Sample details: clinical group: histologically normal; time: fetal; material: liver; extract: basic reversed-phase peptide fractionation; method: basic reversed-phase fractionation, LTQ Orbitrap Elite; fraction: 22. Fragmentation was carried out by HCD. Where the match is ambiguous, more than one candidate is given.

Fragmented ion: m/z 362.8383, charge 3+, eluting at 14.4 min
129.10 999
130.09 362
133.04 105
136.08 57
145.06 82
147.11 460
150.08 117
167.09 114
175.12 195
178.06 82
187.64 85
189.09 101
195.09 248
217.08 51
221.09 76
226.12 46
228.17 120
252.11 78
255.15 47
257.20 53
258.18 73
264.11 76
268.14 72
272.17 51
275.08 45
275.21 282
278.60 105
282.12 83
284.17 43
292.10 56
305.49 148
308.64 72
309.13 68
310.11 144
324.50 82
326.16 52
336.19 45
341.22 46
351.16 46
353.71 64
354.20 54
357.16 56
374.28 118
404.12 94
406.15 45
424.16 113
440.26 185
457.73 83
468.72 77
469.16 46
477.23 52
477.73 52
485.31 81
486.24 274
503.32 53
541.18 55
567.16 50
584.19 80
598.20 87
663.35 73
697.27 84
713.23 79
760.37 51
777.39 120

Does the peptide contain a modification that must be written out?
Yes, specifically deamidation on N1 and carbamidomethylation on C5.

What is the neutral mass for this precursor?
The expression (m/z − 1.00728) × 3 evaluates to 1085.493 Da.

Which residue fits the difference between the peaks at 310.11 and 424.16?
The distance between the peaks is 114.05, which fits the residue mass of asparagine (N), 114.04.

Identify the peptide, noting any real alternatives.
N[+0.9840]GHNC[+57.0215]EVKK
Match confidence: 99%

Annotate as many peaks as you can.
y1-H2O 129.10
y1 147.11
y1-NH3 130.09
y2 275.21
y8++ 486.24
internal GH 195.09
y7+++ 305.49
b3 310.11
internal VK 228.17
y6 777.39
y3 374.28
internal GH-CO 167.09
b4 424.16
C(cam) immonium 133.04
internal NC[+57.0215]E 404.12
y3++ 187.64
y7++ 457.73
a3 282.12
y8+++ 324.50
a2 145.06
y4-H2O 485.31
b5 584.19
b6 713.23
internal HN 252.11
y2-NH3 258.18
y5 663.35
internal GHN 309.13
b3-H2O 292.10
parent-NH3+++ 357.16
internal HNC[+57.0215]E 541.18
y4 503.32
y2-H2O 257.20
y8-NH3++ 477.73
y8-H2O++ 477.23
y6-NH3 760.37
b5-NH3 567.16
internal GHNC[+57.0215] 469.16
b4-H2O 406.15
internal NC[+57.0215] 275.08